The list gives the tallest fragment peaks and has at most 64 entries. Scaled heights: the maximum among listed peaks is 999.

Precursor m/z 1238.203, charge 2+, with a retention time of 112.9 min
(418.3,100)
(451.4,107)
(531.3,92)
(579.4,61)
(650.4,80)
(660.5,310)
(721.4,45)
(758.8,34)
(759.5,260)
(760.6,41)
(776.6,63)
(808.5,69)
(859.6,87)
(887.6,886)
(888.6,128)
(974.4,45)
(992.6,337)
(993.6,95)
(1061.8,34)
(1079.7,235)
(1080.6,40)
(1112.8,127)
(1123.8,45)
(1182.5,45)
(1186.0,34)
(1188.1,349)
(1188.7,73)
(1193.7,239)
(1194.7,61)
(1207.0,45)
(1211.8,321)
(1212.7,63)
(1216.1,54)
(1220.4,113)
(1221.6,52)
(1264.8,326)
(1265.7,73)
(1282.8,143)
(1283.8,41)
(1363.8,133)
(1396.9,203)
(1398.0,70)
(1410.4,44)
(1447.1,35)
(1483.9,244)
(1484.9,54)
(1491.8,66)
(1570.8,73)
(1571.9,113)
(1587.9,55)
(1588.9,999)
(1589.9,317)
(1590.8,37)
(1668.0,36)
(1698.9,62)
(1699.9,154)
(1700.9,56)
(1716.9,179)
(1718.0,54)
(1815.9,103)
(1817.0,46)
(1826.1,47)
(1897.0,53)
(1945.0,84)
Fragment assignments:
* 451.4 = y1 +K[+304.2071]
* 579.4 = y2 +Q
* 650.4 = y3 +A
* 721.4 = y4 +A
* 808.5 = y5 +S
* 992.6 = y7 +PS
* 1079.7 = y8 +S
* 1193.7 = y9 +N
* 1264.8 = y10 +A
* 1363.8 = y11 +V
* 1491.8 = y12 +Q
* 1588.9 = y13 +P
* 1716.9 = y14 +Q
* 1815.9 = y15 +V
* 1945.0 = y16 +E
* 418.3 = b1 +[+304.2071]-L
* 531.3 = b2 +L
* 660.5 = b3 +E
* 759.5 = b4 +V
* 887.6 = b5 +Q
* 1112.8 = b7 +PQ
* 1211.8 = b8 +V
* 1282.8 = b9 +A
* 1396.9 = b10 +N
* 1483.9 = b11 +S
* 1668.0 = b13 +PS
* 1826.1 = b15 +SA
* 1897.0 = b16 +A
* 1061.8 = y8-H2O
* 1571.9 = y13-NH3
* 1698.9 = y14-H2O
* 1699.9 = y14-NH3
* 859.6 = a5
* 760.6 = b4 M+1
* 888.6 = b5 M+1
* 993.6 = y7 M+1
* 1080.6 = y8 M+1
* 1212.7 = b8 M+1
* 1283.8 = b9 M+1
* 1398.0 = b10 M+1
* 1484.9 = b11 M+1
* 1589.9 = y13 M+1
* 1700.9 = y14-NH3 M+1
* 1718.0 = y14 M+1
* 1817.0 = y15 M+1
Potential peptides:
* [+304.2071]-LLEVQPQVANSPSSAAQK[+304.2071] - high
Matched intensity: 85%
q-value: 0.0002
Source protein: EH domain-binding protein 1 (EHBP1, Q8NDI1)
Location: 954-971
Species: Homo sapiens
Measured neutral mass: 2474.391 Da
Order not fixed by the main ion series: P12-S13

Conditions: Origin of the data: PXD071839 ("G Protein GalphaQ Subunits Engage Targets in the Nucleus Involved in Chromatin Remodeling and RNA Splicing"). This sample is of Homo sapiens origin. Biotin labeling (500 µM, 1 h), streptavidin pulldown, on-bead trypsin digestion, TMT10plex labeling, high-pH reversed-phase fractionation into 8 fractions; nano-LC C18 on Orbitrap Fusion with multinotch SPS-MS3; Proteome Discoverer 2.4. Sample details: strain: HEK293A; material: cells; extract: streptavidin pulldown of biotinylated proteins; multiplexed conditions: Galphaq(Q209L)-TurboID, Galphaq(wild type)-TurboID, TurboID-CaaX control. The protease used was trypsin. Precursors were fragmented using CID; instrument: Orbitrap Fusion. Expect fragment mass errors of up to 0.5 m/z.